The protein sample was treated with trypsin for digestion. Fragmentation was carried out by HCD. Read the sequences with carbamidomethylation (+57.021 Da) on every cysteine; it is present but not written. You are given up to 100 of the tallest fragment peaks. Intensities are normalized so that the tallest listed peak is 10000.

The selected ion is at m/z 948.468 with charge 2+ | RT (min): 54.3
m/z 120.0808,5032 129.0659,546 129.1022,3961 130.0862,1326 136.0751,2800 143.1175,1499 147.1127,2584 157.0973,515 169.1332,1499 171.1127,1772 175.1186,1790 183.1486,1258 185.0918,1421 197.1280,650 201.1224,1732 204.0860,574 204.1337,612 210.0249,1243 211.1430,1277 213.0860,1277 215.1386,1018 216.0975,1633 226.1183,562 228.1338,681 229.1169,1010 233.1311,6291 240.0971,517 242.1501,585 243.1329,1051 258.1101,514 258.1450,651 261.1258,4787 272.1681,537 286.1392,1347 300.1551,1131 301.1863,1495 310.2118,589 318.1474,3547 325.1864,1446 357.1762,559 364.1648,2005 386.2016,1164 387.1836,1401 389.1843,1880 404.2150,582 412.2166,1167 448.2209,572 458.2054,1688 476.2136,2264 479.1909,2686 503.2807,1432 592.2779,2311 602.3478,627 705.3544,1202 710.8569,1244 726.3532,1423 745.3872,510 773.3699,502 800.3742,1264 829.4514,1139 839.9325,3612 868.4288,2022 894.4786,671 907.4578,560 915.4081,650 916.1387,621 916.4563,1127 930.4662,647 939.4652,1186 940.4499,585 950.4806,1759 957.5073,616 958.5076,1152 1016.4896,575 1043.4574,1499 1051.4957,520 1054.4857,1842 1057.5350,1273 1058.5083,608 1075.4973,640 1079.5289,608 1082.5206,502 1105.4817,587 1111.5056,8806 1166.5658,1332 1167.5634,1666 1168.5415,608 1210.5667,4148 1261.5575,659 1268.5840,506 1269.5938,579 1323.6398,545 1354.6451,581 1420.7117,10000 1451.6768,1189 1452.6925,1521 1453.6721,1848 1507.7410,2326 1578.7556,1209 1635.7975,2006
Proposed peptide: M[+15.9949]IGASPIVGGEYIIDCGK (99%)
Modifications: oxidation on M1
Theoretical neutral mass: 1894.9169 Da
Share of listed intensity explained: 59%
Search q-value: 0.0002
Ion assignments:
- 129.0659: internal GA
- 129.1022: y1-H2O
- 130.0862: y1-NH3
- 136.0751: immonium Y
- 143.1175: internal IG-CO
- 147.1127: y1
- 157.0973: internal VG
- 171.1127: internal IG
- 183.1486: internal PI-CO
- 185.0918: internal SP
- 197.1280: b2-CH4SO
- 201.1224: internal ID-CO
- 204.1337: y2
- 211.1430: internal PI
- 216.0975: internal GAS
- 229.1169: internal ID
- 233.1311: a2
- 242.1501: internal IGA
- 261.1258: b2
- 310.2118: internal PIV
- 318.1474: b3
- 325.1864: b4-CH4SO
- 364.1648: y3
- 389.1843: b4
- 412.2166: b5-CH4SO
- 448.2209: a5
- 458.2054: b5-H2O
- 476.2136: b5
- 479.1909: y4
- 592.2779: y5
- 705.3544: y6
- 710.8569: y13²⁺
- 868.4288: y7
- 939.4652: p-H2O²⁺
- 1054.4857: y9
- 1111.5056: y10
- 1210.5667: y11
- 1420.7117: y13
- 1507.7410: y14
- 1635.7975: y16